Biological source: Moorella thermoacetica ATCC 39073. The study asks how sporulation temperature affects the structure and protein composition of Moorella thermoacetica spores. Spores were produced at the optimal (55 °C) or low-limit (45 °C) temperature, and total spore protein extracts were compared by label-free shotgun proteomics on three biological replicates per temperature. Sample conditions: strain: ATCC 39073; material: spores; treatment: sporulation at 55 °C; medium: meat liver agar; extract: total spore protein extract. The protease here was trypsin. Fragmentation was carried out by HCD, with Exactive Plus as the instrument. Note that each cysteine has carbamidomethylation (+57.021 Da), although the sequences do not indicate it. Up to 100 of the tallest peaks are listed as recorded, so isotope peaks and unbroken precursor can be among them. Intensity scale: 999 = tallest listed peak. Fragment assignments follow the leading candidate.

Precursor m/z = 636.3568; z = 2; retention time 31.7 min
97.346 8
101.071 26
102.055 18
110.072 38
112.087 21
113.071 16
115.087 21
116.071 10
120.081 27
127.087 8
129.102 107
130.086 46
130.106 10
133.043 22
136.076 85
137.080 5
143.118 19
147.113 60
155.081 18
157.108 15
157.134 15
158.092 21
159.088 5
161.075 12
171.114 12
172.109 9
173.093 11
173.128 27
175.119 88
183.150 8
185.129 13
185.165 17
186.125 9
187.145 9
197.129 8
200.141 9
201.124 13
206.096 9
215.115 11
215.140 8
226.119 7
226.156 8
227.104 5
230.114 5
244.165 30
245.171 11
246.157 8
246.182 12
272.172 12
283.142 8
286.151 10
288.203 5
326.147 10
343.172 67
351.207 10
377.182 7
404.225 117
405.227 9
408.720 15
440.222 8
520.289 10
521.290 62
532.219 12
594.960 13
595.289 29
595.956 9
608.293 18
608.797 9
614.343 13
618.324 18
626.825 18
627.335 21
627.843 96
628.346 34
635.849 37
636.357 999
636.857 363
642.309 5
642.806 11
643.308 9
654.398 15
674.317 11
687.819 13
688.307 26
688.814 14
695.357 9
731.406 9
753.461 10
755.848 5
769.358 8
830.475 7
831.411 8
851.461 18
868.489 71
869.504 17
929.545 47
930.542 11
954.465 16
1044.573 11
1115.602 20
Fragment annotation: 175.12 -> y1 +R, 404.23 -> y4 +TAG, 618.32 -> y6 +VD, 731.41 -> y7 +L, 830.48 -> y8 +V, 929.55 -> y9 +V, 1044.57 -> y10 +D, 1115.60 -> y11 +A, 343.17 -> b3 +RAD, 654.40 -> b6 +VVL, 753.46 -> b7 +V, 868.49 -> b8 +D, 157.11 -> y1-18, 158.09 -> y1-17, 215.12 -> y2-17, 286.15 -> y3-17, 326.15 -> b3-17, 851.46 -> b8-17, 627.84 -> parent-17^2, 636.36 -> parent^2, 230.11 -> internal-TAG, 112.09 -> imm(R-17), 405.23 -> y4 M+1, 628.35 -> parent-17^2 M+1, 636.86 -> parent^2 M+1, 930.54 -> y9 M+1
ID: RADVVLVDTAGR (0.99)
Formula: C53H94N18O18
Precursor error: -0.2 ppm
Matched intensity: 62%
Bonds covered: 9 of 11
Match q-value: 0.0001
Measured neutral mass: 1270.699 Da